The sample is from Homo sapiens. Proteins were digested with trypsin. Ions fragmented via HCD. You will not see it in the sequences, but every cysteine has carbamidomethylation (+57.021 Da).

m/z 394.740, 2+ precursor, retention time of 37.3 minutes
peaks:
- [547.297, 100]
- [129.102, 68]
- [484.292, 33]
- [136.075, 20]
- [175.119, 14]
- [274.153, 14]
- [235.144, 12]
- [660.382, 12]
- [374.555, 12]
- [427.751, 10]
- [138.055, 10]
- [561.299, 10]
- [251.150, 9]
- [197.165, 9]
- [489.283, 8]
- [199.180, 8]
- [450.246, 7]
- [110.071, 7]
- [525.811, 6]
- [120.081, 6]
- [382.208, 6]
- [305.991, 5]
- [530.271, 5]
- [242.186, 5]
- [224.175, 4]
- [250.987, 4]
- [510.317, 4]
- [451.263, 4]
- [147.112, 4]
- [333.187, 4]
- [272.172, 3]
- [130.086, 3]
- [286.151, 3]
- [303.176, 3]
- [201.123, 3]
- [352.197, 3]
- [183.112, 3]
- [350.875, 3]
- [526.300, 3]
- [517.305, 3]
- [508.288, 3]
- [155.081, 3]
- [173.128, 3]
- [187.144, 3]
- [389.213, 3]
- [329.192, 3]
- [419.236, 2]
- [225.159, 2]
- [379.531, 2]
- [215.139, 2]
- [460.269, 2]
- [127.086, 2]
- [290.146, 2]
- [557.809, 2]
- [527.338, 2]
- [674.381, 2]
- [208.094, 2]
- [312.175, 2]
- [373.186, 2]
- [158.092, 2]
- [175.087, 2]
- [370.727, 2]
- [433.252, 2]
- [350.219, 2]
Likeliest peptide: KLPFQR
Estimated confidence: confident
Modifications: none; Elemental formula: C37H61N11O8; Theoretical neutral mass: 787.4705 Da; Matched intensity: 38%; Backbone bonds with an ion: 5 of 5; Residues the ladder does not order: none
Annotated peaks:
- 547.297: y4+
- 175.119: y1+
- 274.153: y4++
- 235.144: b4-NH3++
- 660.382: y5+
- 450.246: y3+
- 120.081: F immonium
- 530.271: y4-NH3+
- 242.186: b2+
- 224.175: b2-H2O+
- 286.151: y2-NH3+
- 303.176: y2+
- 225.159: b2-NH3+
- 373.186: int(PFQ)
- 158.092: y1-NH3+